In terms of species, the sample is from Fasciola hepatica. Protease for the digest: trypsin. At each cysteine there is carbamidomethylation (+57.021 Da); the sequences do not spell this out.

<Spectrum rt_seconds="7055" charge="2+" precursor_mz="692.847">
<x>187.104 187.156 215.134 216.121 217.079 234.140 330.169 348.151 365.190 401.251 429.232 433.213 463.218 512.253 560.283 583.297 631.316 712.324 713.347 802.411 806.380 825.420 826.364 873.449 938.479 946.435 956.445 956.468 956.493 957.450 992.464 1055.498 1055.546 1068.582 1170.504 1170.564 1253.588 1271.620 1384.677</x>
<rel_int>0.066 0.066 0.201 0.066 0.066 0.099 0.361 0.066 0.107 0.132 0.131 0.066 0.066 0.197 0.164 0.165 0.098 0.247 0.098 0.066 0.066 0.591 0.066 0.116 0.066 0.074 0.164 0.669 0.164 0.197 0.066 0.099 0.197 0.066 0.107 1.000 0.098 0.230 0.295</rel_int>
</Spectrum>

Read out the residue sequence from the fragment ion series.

Precursor m/z 692.847 at 2+ works out to 1383.679 Da neutral mass.

y ladder, starting at 19.018 for water plus a proton, read from the C-terminus:
y2 234.140: +215.122 = possibly K + S (order not shown)
y3 365.190: +131.050 = M
y4 512.253: +147.063 = F
y5 583.297: +71.044 = A
y6 712.324: +129.027 = E
y7 825.420: +113.096 = L/I
y8 956.468: +131.048 = M
y9 1055.546: +99.078 = V
y10 1170.564: +115.018 = D
y11 1271.620: +101.056 = T
Remaining mass between the last y ion and MH+: 113.07 = L/I

b series, read from the N-terminus, starting from a proton (1.007):
b? 330.169: +329.162 = an open gap
b? 429.232: +99.063 = V
b? 560.283: +131.051 = M
b? 802.411: +242.128 = possibly E + L/I, or K + N (order not shown)
b? 873.449: +71.038 = A

So far the sequence reads LTDVMLEAFM(215.122 Da), with masses in place of the unread parts. Mass does not tell L from I, so L stands for either.

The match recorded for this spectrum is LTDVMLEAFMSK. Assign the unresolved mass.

215.122: SK, 215.127 by calculation
Calculated mass 1383.678 Da; observed 1383.679 Da.

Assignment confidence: firm, 99%
Fragment annotation: 234.140: y2 | 330.169: b3 | 348.151: y6-NH3²⁺ | 365.190: y3 | 429.232: b4 | 512.253: y4 | 560.283: b5 | 583.297: y5 | 712.324: y6 | 802.411: b7 | 825.420: y7 | 873.449: b8 | 956.468: y8 | 1055.546: y9 | 1170.564: y10 | 1253.588: y11-H2O | 1271.620: y11